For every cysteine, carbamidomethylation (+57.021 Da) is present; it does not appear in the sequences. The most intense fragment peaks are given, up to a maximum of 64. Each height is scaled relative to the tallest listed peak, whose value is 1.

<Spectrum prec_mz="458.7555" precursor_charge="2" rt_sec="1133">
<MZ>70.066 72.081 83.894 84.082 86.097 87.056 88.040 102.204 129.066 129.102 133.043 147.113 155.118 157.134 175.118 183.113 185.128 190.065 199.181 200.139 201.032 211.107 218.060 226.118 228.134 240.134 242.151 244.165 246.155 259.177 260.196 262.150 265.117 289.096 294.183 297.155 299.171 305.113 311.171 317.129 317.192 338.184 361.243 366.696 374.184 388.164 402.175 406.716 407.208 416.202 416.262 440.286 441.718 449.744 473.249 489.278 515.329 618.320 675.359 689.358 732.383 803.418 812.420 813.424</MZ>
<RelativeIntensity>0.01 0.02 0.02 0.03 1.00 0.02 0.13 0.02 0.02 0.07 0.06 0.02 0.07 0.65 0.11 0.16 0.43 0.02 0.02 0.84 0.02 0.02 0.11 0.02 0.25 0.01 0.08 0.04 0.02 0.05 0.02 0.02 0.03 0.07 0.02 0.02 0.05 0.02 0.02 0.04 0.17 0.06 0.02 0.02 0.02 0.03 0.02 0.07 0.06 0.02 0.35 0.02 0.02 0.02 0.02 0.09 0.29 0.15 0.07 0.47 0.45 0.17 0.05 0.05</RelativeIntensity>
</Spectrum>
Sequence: LAGCVVAAR
Match confidence: firm
Molecular formula: C38H69N13O11S | Explained intensity: 58% | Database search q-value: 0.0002 | Species: Psylliodes chrysocephalus | Neutral mass: 915.496 Da | Order taken from the database: none
Peaks accounted for:
ion	m/z
V immonium	72.081
L/I immonium	86.097
int. AG	129.066
C(cam) immonium	133.043
a2	157.134
y1	175.118
b2	185.128
int. GC-CO	190.065
int. GC	218.060
b3	242.151
y2	246.155
int. AGC	289.096
int. GCV	317.129
y3	317.192
y6++	338.184
y7++	366.696
a4	374.184
int. AGCV	388.164
b4	402.175
y4	416.262
precursor-H2O++	449.744
y5	515.329
y6	675.359
y7	732.383
y8	803.418
Probable second peptide in the scan: NLAENISR, charge 2, m/z 458.75; its peaks: b2 228.134, y2 262.150, b3 299.171, y4 489.278, y5 618.320, y6 689.358

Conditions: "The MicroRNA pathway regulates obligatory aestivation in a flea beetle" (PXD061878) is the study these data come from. Source species: Psylliodes chrysocephalus. Conditions of this sample: material: whole body, adult females (pool of 4). Protease for the digest: trypsin. The instrument was Q Exactive, and the fragmentation method was HCD.